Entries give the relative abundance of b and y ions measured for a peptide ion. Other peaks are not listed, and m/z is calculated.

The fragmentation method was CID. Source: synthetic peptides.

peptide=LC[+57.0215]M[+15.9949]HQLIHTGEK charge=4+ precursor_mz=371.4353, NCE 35
138.5813:1 (y2(2+))
147.1128:4 (y1)
167.0921:1 (y3(2+))
191.0993:1 (y5(3+))
217.6159:6 (y4(2+))
228.7940:1 (y6(3+))
266.4887:2 (y7(3+))
274.1220:9 (b2)
276.1554:1 (y2)
279.6118:15 (b4(2+))
286.1454:7 (y5(2+))
309.1749:2 (y8(3+))
333.1768:5 (y3)
342.6874:3 (y6(2+))
343.6411:14 (b5(2+))
354.8612:2 (y9(3+))
384.1880:3 (b9(3+))
399.2294:8 (y7(2+))
400.1831:4 (b6(2+))
403.1952:1 (b10(3+))
403.8730:42 (y10(3+))
421.1574:1 (b3)
434.2245:11 (y4)
446.2094:42 (b11(3+))
456.7251:2 (b7(2+))
457.2166:100 (y11(3+))
463.2587:3 (y8(2+))
525.2546:6 (b8(2+))
531.7881:2 (y9(2+))
558.2163:5 (b4)
571.2834:4 (y5)
604.2892:2 (b10(2+))
605.3058:1 (y10(2+))
684.3675:1 (y6)
685.3212:1 (y11(2+))
686.2749:1 (b5)
797.4516:1 (y7)
799.3589:1 (b6)
912.4430:1 (b7)
925.5101:1 (y8)

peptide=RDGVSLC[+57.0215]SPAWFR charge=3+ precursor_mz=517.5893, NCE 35
175.1190:3 (y1)
214.6162:1 (b4(2+))
254.6370:2 (y3(2+))
258.1323:2 (b5(2+))
272.1353:9 (b2)
290.1555:1 (y4(2+))
314.6743:11 (b6(2+))
322.1874:17 (y2)
329.1568:2 (b3)
338.6819:84 (y5(2+))
382.1979:54 (y6(2+))
394.6896:40 (b7(2+))
428.2252:8 (b4)
438.2056:59 (b8(2+))
462.2133:24 (y7(2+))
486.7320:10 (b9(2+))
508.2667:56 (y3)
562.2713:3 (y9(2+))
579.3038:10 (y4)
611.8055:1 (y10(2+))
615.2902:22 (b11(2+))
628.3413:30 (b6)
640.3162:2 (y11(2+))
676.3566:100 (y5)
688.8244:7 (b12(2+))
763.3886:78 (y6)
788.3719:21 (b7)
875.4040:29 (b8)
923.4193:12 (y7)
1036.5033:1 (y8)
1043.4939:1 (b10)

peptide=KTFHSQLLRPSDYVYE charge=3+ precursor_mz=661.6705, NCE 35
230.1499:1 (b2)
301.1583:1 (b5(2+))
311.1237:14 (y2)
365.1876:1 (b6(2+))
410.1922:1 (y3)
421.7296:1 (b7(2+))
478.2716:1 (b8(2+))
514.2772:1 (b4)
514.7378:1 (y8(2+))
556.3222:2 (b9(2+))
571.2798:1 (y9(2+))
573.2555:1 (y4)
601.3093:1 (b5)
604.8486:1 (b10(2+))
648.3646:1 (b11(2+))
688.2825:1 (y5)
691.8512:1 (y11(2+))
705.8781:1 (b12(2+))
729.3679:1 (b6)
735.3672:1 (y12(2+))
775.3145:1 (y6)
787.4097:6 (b13(2+))
836.9439:100 (b14(2+))
842.4519:1 (b7)
872.3672:1 (y7)
877.4308:1 (y14(2+))
918.4756:53 (b15(2+))
927.9547:1 (y15(2+))
955.5359:1 (b8)
1028.4684:1 (y8)
1111.6371:1 (b9)
1141.5524:1 (y9)
1469.7271:1 (y12)

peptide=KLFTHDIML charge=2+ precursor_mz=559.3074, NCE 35
242.1863:1 (b2)
263.1424:12 (y2)
314.1843:1 (b5(2+))
314.6598:1 (y5(2+))
365.1836:1 (y6(2+))
371.6978:3 (b6(2+))
376.2264:1 (y3)
389.2547:2 (b3)
428.2398:23 (b7(2+))
438.7178:1 (y7(2+))
490.3024:2 (b4)
491.2534:1 (y4)
493.7600:100 (b8(2+))
627.3613:4 (b5)
628.3123:4 (y5)
729.3600:4 (y6)
742.3882:10 (b6)
855.4723:27 (b7)
876.4284:4 (y7)
986.5128:5 (b8)
989.5125:5 (y8)

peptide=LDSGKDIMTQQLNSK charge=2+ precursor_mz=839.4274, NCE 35
316.1503:1 (b3)
348.1878:7 (y3)
373.1718:2 (b4)
430.7128:1 (b8(2+))
461.2718:3 (y4)
475.2422:1 (y8(2+))
481.2366:1 (b9(2+))
501.2667:8 (b5)
589.2977:7 (y10(2+))
589.3304:7 (y5)
609.2952:3 (b11(2+))
616.2937:8 (b6)
653.3452:7 (y11(2+))
665.8372:1 (b12(2+))
681.8559:10 (y12(2+))
717.3890:10 (y6)
722.8586:1 (b13(2+))
725.3719:100 (y13(2+))
729.3777:14 (b7)
766.3747:3 (b14(2+))
782.8854:3 (y14(2+))
818.4366:28 (y7)
860.4182:13 (b8)
949.4772:26 (y8)
961.4659:5 (b9)
1062.5612:16 (y9)
1089.5245:5 (b10)
1177.5881:27 (y10)
1217.5830:4 (b11)
1305.6831:2 (y11)
1330.6671:5 (b12)
1362.7046:1 (y12)
1444.7101:3 (b13)
1449.7366:1 (y13)
1531.7421:1 (b14)

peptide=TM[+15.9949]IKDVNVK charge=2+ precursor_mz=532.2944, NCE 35
230.1499:1 (y4(2+))
245.6383:1 (b4(2+))
246.1812:11 (y2)
249.0903:41 (b2)
287.6634:1 (y5(2+))
303.1518:1 (b5(2+))
351.7109:2 (y6(2+))
352.6860:1 (b6(2+))
360.2242:9 (y3)
362.1744:17 (b3)
408.2529:19 (y7(2+))
409.7075:6 (b7(2+))
459.2417:83 (b8(2+))
459.2926:83 (y4)
481.7706:22 (y8(2+))
490.2694:5 (b4)
574.3195:47 (y5)
605.2963:55 (b5)
702.4145:70 (y6)
704.3647:12 (b6)
815.4985:100 (y7)
818.4077:24 (b7)
917.4761:35 (b8)
962.5339:1 (y8)

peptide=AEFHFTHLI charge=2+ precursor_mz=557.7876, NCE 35
201.0870:5 (b2)
242.1499:2 (y4(2+))
243.1108:4 (b4(2+))
245.1860:9 (y2)
348.1554:2 (b3)
367.1689:1 (b6(2+))
382.2449:6 (y3)
384.2136:9 (y6(2+))
435.6983:42 (b7(2+))
457.7478:48 (y7(2+))
483.2926:18 (y4)
485.2143:9 (b4)
492.2403:100 (b8(2+))
522.2691:11 (y8(2+))
630.3610:10 (y5)
632.2827:6 (b5)
733.3304:5 (b6)
767.4199:7 (y6)
870.3893:22 (b7)
914.4883:6 (y7)
983.4734:4 (b8)
1043.5309:1 (y8)

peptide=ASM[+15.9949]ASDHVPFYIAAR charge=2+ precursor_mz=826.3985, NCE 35
246.1561:1 (y2)
306.1118:1 (b3)
317.1932:2 (y3)
377.1489:1 (b4)
408.1713:1 (b8(2+))
419.2345:1 (y7(2+))
430.2773:3 (y4)
456.6976:1 (b9(2+))
464.1810:1 (b5)
468.7687:1 (y8(2+))
530.2318:1 (b10(2+))
537.2982:1 (y9(2+))
579.2079:2 (b6)
593.3406:3 (y5)
594.8116:1 (y10(2+))
611.7635:1 (b11(2+))
638.3276:1 (y11(2+))
668.3055:1 (b12(2+))
673.8462:4 (y12(2+))
703.8241:1 (b13(2+))
716.2668:12 (b7)
739.3427:1 (b14(2+))
740.4090:2 (y6)
747.3639:6 (y13(2+))
790.8799:1 (y14(2+))
815.3352:8 (b8)
837.4617:100 (y7)
912.3880:1 (b9)
936.5302:20 (y8)
1059.4564:1 (b10)
1073.5891:16 (y9)
1188.6160:6 (y10)
1222.5198:2 (b11)
1275.6481:5 (y11)
1335.6038:3 (b12)
1346.6852:2 (y12)
1406.6409:1 (b13)
1477.6780:1 (b14)
1493.7206:1 (y13)

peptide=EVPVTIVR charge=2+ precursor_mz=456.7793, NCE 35
175.1190:4 (y1)
229.1183:9 (b2)
274.1874:13 (y2)
294.1974:1 (y5(2+))
326.1711:1 (b3)
342.7238:100 (y6(2+))
387.2714:5 (y3)
392.2580:1 (y7(2+))
425.2395:1 (b4)
488.3191:9 (y4)
526.2871:1 (b5)
587.3875:1 (y5)
639.3712:1 (b6)
684.4403:29 (y6)
738.4396:1 (b7)
783.5087:1 (y7)

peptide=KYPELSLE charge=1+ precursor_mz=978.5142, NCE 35
292.1656:1 (b2)
348.1765:1 (y3)
389.2183:1 (b3)
461.2606:4 (y4)
518.2609:5 (b4)
590.3032:3 (y5)
631.3450:12 (b5)
687.3560:100 (y6)
718.3770:12 (b6)
831.4611:56 (b7)
850.4193:38 (y7)

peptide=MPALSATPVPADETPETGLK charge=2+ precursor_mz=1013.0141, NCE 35
300.1376:1 (b3)
317.2183:1 (y3)
413.2217:3 (b4)
418.2660:2 (y4)
500.2537:3 (b5)
547.3086:1 (y5)
571.2908:5 (b6)
579.2878:3 (y11(2+))
644.3614:12 (y6)
672.3385:13 (b7)
677.3484:1 (y13(2+))
745.4091:4 (y7)
763.3909:1 (y15(2+))
769.3913:3 (b8)
863.4489:4 (y17(2+))
868.4597:18 (b9)
874.4517:7 (y8)
898.9675:2 (y18(2+))
947.4938:5 (y19(2+))
965.5125:3 (b10)
989.4786:6 (y9)
1036.5496:1 (b11)
1060.5157:2 (y10)
1151.5765:3 (b12)
1157.5685:52 (y11)
1256.6368:4 (y12)
1280.6191:3 (b13)
1353.6897:100 (y13)
1381.6667:5 (b14)
1454.7373:24 (y14)
1478.7196:1 (b15)
1525.7744:7 (y15)
1607.7622:2 (b16)
1612.8065:10 (y16)
1708.8098:1 (b17)
1725.8905:1 (y17)
1765.8313:1 (b18)
1796.9276:1 (y18)
1878.9154:1 (b19)

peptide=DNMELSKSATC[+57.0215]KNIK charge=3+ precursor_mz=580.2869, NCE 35
230.0771:19 (b2)
260.1969:1 (y2)
331.6863:2 (y5(2+))
361.1176:5 (b3)
374.2398:4 (y3)
382.2102:5 (y6(2+))
417.7287:2 (y7(2+))
453.2053:2 (b8(2+))
461.2448:7 (y8(2+))
488.7238:4 (b9(2+))
490.1602:7 (b4)
502.3347:6 (y4)
525.2922:9 (y9(2+))
568.8082:49 (y10(2+))
603.2443:2 (b5)
619.2630:4 (b11(2+))
625.3503:55 (y11(2+))
662.3654:6 (y5)
683.3105:6 (b12(2+))
689.8716:83 (y12(2+))
690.2763:83 (b6)
740.3320:15 (b13(2+))
755.3918:100 (y13(2+))
763.4131:11 (y6)
796.8740:13 (b14(2+))
812.4133:4 (y14(2+))
818.3713:23 (b7)
834.4502:3 (y7)
905.4033:2 (b8)
921.4822:3 (y8)
976.4404:2 (b9)
1049.5771:1 (y9)
1077.4882:1 (b10)
1136.6093:1 (y10)
1365.6138:1 (b12)

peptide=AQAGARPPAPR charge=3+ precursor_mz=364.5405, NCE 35
172.1080:1 (y3(2+))
175.1190:1 (y1)
200.1030:22 (b2)
269.1608:1 (y5(2+))
271.1401:6 (b3)
272.1717:1 (y2)
278.1535:1 (b6(2+))
326.6799:1 (b7(2+))
328.1616:1 (b4)
343.2088:1 (y3)
347.2114:1 (y6(2+))
375.2063:1 (b8(2+))
382.7299:1 (y7(2+))
399.1987:1 (b5)
411.2407:19 (y8(2+))
440.2616:1 (y4)
446.7592:100 (y9(2+))
510.7885:1 (y10(2+))
537.3143:1 (y5)
555.2997:1 (b6)

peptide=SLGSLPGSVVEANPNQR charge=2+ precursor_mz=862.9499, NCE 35
258.1448:1 (b3)
303.1775:1 (y2)
345.1768:1 (b4)
417.2205:1 (y3)
458.2609:10 (b5)
464.2358:1 (y8(2+))
514.2732:32 (y4)
555.3137:1 (b6)
557.2860:1 (y10(2+))
612.3351:1 (b7)
628.3162:24 (y5)
634.3231:65 (y12(2+))
690.8651:11 (y13(2+))
699.3533:16 (y6)
699.3672:16 (b8)
734.3812:1 (y14(2+))
762.8919:9 (y15(2+))
798.4356:7 (b9)
819.4339:1 (y16(2+))
828.3959:20 (y7)
897.5040:5 (b10)
927.4643:26 (y8)
1026.5327:12 (y9)
1026.5466:12 (b11)
1097.5837:6 (b12)
1113.5647:4 (y10)
1170.5862:4 (y11)
1211.6266:15 (b13)
1267.6389:100 (y12)
1308.6794:1 (b14)
1380.7230:2 (y13)
1422.7223:1 (b15)
1467.7550:1 (y14)
1524.7765:1 (y15)
1550.7809:1 (b16)